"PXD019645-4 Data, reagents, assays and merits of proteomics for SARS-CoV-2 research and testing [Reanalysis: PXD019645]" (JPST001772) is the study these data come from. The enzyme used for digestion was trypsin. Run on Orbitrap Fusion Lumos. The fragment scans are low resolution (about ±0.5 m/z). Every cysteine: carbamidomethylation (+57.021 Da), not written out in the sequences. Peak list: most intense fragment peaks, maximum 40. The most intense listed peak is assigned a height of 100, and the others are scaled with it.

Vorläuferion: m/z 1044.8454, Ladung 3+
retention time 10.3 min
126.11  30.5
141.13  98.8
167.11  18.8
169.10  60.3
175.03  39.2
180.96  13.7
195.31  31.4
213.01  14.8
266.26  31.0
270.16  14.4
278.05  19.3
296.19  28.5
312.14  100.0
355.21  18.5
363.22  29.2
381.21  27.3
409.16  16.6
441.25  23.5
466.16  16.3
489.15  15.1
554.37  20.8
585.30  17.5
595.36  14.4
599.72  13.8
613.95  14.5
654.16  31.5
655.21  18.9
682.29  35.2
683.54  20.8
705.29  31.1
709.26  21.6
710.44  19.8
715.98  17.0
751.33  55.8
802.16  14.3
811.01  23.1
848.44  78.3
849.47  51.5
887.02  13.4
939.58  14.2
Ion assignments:
175.03	y1 +R
312.14	y2 +H
441.25	y3 +E
554.37	y4 +L
682.29	y5 +Q
939.58	y7 +QE
169.10	b2 +AP
266.26	b3 +P
363.22	b4 +P
141.13	a2
Putative peptide: APPPPPVSSGEPPTLGENPDGLSQEQLEHR - 0.90
Mods: none
Monoisotopic mass: 3131.5160 Da
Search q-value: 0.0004
Measured neutral mass: 3131.514 Da
Stretches of unproven order: A1-P2, P5-S23, Q24-E25